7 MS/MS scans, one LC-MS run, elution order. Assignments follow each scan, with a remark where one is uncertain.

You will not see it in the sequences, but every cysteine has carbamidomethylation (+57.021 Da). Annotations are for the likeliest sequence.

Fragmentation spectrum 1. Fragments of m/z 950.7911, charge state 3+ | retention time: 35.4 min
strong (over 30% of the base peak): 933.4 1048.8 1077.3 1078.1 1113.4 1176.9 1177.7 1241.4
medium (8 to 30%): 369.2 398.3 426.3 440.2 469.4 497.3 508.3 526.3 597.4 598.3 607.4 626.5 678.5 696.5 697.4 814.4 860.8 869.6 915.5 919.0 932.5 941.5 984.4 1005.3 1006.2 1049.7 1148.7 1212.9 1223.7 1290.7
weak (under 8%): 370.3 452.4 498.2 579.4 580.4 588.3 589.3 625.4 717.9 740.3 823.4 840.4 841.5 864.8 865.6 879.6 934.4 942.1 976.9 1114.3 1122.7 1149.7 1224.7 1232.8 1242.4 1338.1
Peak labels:
440.2,y3 +HQR
976.9,y17^2
1005.3,y18^2 +G
1048.8,y19^2 +S
1077.3,y20^2 +G
1113.4,y21^2 +A
1148.7,y22^2 +A
1176.9,y23^2 +G
1212.9,y24^2 +A
1241.4,y25^2 +G
1290.7,y26^2 +V
860.8,y26^3
369.2,b4
426.3,b5 +G
497.3,b6 +A
625.4,b8 +GA
696.5,b9 +A
840.4,b11 +GS
864.8,b20^2
933.4,b21^2 +H
678.5,b9-H2O
879.6,b12-H2O
398.3,a5
469.4,a6
526.3,a7
597.4,a8
869.6,a12
984.4,a13
498.2,b6 iso1
Leading candidate: VGIVGAGAAGSGDLVEAESSHDETAQ[Deamidated]HQR at M+1, probability 40%; VGIVGAGAAGSGDLVEAESSHDETAQHQR at M+2, probability 35%; VGIVGAGAAGSGDLVEAESSHDETAQHQ[Deamidated]R at M+1, probability 15%
The extra dalton could be deamidation or an isotope peak.
Protein: DNA-directed DNA polymerase (H641_04017, U1GJV0) | Protein positions: 528-556

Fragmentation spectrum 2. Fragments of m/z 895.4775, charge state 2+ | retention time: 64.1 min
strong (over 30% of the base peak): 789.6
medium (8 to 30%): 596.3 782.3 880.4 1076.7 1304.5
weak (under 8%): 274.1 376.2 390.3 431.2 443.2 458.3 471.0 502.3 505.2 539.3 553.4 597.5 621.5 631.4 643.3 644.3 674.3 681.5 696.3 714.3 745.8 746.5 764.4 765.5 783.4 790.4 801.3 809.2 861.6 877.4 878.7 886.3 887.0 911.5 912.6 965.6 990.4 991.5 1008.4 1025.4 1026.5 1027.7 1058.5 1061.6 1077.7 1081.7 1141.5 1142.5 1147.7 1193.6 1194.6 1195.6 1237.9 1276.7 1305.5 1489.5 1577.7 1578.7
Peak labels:
390.3,y3 +SQR
553.4,y4 +Y
765.5,y6 +LV
880.4,y7 +N[Deamidated]
1076.7,y9 +PV
1147.7,y10 +A
1577.7,y14
789.6,y14^2
643.3,b6
714.3,b7 +A
1025.4,b10 +PVN[Deamidated]
1237.9,b12 +LV
1058.5,y9-H2O
1008.4,b10-NH3
1077.7,y9 iso1
1578.7,y14 iso1
Leading candidate: LVPGFEAPVN[Deamidated]LVYSQR, probability 95%
PTMs: deamidation on N10 | Chemical formula: C83H128N20O24 | Calculated mass: 1788.9410 Da | Mass error: -0.3 ppm | Bond coverage: 7 of 15 | Protein: Glutamine synthetase (H641_07422, U1F9V5) | Protein positions: 326-341

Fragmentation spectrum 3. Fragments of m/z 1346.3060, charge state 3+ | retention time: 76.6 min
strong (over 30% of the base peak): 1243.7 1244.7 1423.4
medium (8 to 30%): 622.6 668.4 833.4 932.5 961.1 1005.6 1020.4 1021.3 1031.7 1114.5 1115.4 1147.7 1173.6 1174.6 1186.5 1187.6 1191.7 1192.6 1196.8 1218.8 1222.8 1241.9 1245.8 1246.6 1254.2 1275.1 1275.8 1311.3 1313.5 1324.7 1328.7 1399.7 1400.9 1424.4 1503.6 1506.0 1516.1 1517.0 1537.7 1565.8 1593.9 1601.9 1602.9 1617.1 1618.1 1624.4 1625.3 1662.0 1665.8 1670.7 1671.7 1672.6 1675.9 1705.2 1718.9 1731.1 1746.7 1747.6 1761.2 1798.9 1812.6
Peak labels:
668.4,y6
1243.7,y11
622.6,y11^2
1399.7,y13 +GV
1675.9,y15 +EF
1186.5,y22^2
1423.4,y26^2
1516.1,y27^2 +W
1617.1,y29^2 +SD
1746.7,y32^2 +GSD
1812.6,y33^2 +M
1005.6,b10
1191.7,b11 +W
1665.8,b15
1114.5,b21-H2O^2
1192.6,b11 iso1
1244.7,y11 iso1
1400.9,y13 iso1
Leading candidate: VSIIMGSDSDWPTM[Oxidation]Q[Deamidated]PAAEVLDEFGVPYEADVVSAHR at M+1, probability 90%
PTMs: oxidation on M14 and deamidation on Q15 | Chemical formula: C177H267N43O61S2 | Calculated mass: 4034.8554 Da | Bond coverage: 10 of 36 | Protein: N5-carboxyaminoimidazole ribonucleotide mutase (purE, U1F965) | Protein positions: 28-64

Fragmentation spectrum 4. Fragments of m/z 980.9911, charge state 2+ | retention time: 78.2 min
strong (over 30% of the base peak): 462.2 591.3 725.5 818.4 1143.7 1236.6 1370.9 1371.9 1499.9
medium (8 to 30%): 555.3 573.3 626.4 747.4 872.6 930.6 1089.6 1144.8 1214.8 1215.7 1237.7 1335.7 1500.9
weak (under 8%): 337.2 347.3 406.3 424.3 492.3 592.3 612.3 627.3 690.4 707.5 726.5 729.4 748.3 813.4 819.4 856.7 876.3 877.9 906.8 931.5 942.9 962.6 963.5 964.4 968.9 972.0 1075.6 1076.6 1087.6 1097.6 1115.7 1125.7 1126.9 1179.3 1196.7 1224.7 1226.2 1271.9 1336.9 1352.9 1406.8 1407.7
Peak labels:
462.2,y4
591.3,y5 +E
690.4,y6 +V
747.4,y7 +G
818.4,y8 +A
1089.6,y11 +DGV
1236.6,y12 +F
1335.7,y13 +V
1406.8,y14 +A
555.3,b6
626.4,b7 +A
725.5,b8 +V
872.6,b9 +F
1143.7,b12 +DGV
1214.8,b13 +A
1271.9,b14 +G
1370.9,b15 +V
1499.9,b16 +E
347.3,y3-H2O
573.3,y5-H2O
729.4,y7-H2O
707.5,b8-H2O
1125.7,b12-H2O
1196.7,b13-H2O
1352.9,b15-H2O
1115.7,a12
592.3,y5 iso1
627.3,b7 iso1
726.5,b8 iso1
748.3,y7 iso1
819.4,y8 iso1
1144.8,b12 iso1
1215.7,b13 iso1
1237.7,y12 iso1
1336.9,y13 iso1
1371.9,b15 iso1
1407.7,y14 iso1
1500.9,b16 iso1
Leading candidate: VLDGAVAVFDGVAGVEPQSM, probability 90%
PTMs: none | Chemical formula: C86H137N21O29S | Calculated mass: 1959.9612 Da | Mass error: +3.3 ppm | Bond coverage: 9 of 19 | Protein: Elongation factor G (fusA, A0A9X5LUN3) | Protein positions: 97-116

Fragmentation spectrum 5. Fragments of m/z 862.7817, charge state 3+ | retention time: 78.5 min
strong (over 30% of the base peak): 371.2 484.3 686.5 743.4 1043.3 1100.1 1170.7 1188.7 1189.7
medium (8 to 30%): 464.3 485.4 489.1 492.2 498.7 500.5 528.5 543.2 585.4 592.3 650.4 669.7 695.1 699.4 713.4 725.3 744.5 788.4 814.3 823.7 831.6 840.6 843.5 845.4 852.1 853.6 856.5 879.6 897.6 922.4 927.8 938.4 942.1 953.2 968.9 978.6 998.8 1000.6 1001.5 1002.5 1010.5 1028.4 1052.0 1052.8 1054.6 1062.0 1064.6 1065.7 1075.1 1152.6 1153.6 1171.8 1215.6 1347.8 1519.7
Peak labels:
371.2,y3 +PVR
484.3,y4 +I
585.4,y5 +T
686.5,y6 +T
743.4,y7 +G
856.5,y8 +L
464.3,y9^2 +A
1170.7,y12 +TAA
788.4,b7
1188.7,b11
1001.5,b20^2
1052.0,b21^2 +T
942.1,b19-H2O^2
1043.3,b21-H2O^2
485.4,y4 iso1
744.5,y7 iso1
1171.8,y12 iso1
1189.7,b11 iso1
Leading candidate: N[Deamidated]GQNLEMTISVPMTAAALGTTIPVR, probability 75%; NGQN[Deamidated]LEMTISVPMTAAALGTTIPVR, probability 10%; NGQ[Deamidated]NLEMTISVPMTAAALGTTIPVR, probability 5%
The site of the modification is ambiguous.
Protein: Chaperone protein DnaJ (dnaJ, U1F3L4) | Protein positions: 263-287

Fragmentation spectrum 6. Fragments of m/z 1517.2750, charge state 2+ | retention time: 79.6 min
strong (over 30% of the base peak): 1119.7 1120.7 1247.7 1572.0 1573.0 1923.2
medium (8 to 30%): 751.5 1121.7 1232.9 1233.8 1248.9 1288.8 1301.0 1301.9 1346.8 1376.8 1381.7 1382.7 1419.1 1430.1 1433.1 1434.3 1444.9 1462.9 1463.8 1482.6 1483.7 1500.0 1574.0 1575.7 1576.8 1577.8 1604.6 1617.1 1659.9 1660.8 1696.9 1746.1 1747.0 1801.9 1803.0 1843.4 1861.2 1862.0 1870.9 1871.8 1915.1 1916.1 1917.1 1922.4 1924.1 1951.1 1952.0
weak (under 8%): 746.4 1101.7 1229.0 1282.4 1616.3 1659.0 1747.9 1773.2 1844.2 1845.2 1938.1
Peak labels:
751.5,y7
1119.7,y11
1232.9,y12 +L
1572.0,y15 +PEL
1659.0,y16 +S
1746.1,y17 +S
1861.2,y18 +D
746.4,b6
1288.8,b10
1462.9,b12 +SS
1801.9,b15 +PEL
1915.1,b16 +L
1101.7,y11-H2O
1444.9,b12-H2O
1120.7,y11 iso1
1463.8,b12 iso1
1573.0,y15 iso1
1747.0,y17 iso1
1803.0,b15 iso1
1916.1,b16 iso1
Leading candidate: PQLPYFLQWDSSPELLPSALSGTISMR, probability 90%
PTMs: none | Chemical formula: C139H213N33O41S | Calculated mass: 3032.5317 Da | Mass error: +1.2 ppm | Bond coverage: 8 of 26 | Protein: Glycosyltransferase (H641_05385, U1FCH4) | Protein positions: 132-158

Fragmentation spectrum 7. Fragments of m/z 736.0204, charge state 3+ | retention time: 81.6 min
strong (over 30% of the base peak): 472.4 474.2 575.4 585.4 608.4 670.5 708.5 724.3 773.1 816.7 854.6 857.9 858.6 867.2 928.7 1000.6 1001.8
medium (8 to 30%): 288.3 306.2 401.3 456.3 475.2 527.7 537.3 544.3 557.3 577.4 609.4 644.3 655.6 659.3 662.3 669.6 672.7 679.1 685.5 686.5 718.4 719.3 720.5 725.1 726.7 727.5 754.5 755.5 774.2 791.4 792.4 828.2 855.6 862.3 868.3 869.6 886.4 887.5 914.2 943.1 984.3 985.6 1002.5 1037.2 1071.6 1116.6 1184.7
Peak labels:
306.2,y2 +TW
474.2,y4 +PA
575.4,y5 +T
662.3,y6 +S
791.4,y7 +E
862.3,y8 +A
456.3,b5
670.5,b7 +DV
854.6,b9 +AI
985.6,b10 +M
1116.6,b11 +M
608.4,b12^2 +V
708.5,b14^2 +EA
773.1,b15^2 +E
816.7,b16^2 +S
867.2,b17^2 +T
1001.8,b20^2 +PAT
288.3,y2-H2O
857.9,b17-H2O^2
475.2,y4 iso1
855.6,b9 iso1
Leading candidate: VLADGDVAIMMVEAESTPATW, probability 99%
PTMs: none | Chemical formula: C96H152N22O33S2 | Calculated mass: 2205.0334 Da | Mass error: +2.7 ppm | Bond coverage: 13 of 20 | Protein: Polyribonucleotide nucleotidyltransferase (pnp, U1F923) | Protein positions: 191-211

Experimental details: organism=Cutibacterium granulosum DSM 20700. The peptides result from digestion with trypsin. The peptide ions were fragmented by CID; the mass spectrometer was Orbitrap Fusion Lumos. Fragment masses are of low resolution, good to about 0.5 m/z.